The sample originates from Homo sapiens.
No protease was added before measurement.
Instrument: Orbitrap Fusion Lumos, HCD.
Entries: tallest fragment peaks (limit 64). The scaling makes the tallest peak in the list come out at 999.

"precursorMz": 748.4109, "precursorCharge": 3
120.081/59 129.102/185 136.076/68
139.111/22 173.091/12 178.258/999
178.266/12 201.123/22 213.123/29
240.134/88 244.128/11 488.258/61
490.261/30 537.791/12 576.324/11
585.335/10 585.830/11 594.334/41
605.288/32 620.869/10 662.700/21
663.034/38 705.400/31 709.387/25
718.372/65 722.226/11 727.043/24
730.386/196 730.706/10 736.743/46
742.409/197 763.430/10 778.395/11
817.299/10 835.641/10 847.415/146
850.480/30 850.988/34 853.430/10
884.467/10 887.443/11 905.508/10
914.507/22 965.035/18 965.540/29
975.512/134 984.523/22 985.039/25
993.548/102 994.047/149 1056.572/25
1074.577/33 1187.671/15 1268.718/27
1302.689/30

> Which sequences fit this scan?
EKGTQGKIVDLVKELDRDTV - 0.99

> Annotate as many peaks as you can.
  490.261 y4
  605.288 y5
  718.372 y6
  847.415 y7
  975.512 y8
  488.258 y8²⁺
  1074.577 y9
  537.791 y9²⁺
  1187.671 y10
  594.334 y10²⁺
  1302.689 y11
  850.480 y15²⁺
  914.507 y16²⁺
  965.035 y17²⁺
  993.548 y18²⁺
  662.700 y18³⁺
  705.400 y19³⁺
  1056.572 b10
  585.335 b11²⁺
  1268.718 b12
  763.430 b14²⁺
  201.123 y2-H2O
  905.508 y16-H2O²⁺
  985.039 y18-NH3²⁺
  240.134 b2-H2O
  576.324 b11-H2O²⁺
  742.409 prec-H2O³⁺
  663.034 y18³⁺ iso1
  850.988 y15²⁺ iso1
  965.540 y17²⁺ iso1
  994.047 y18²⁺ iso1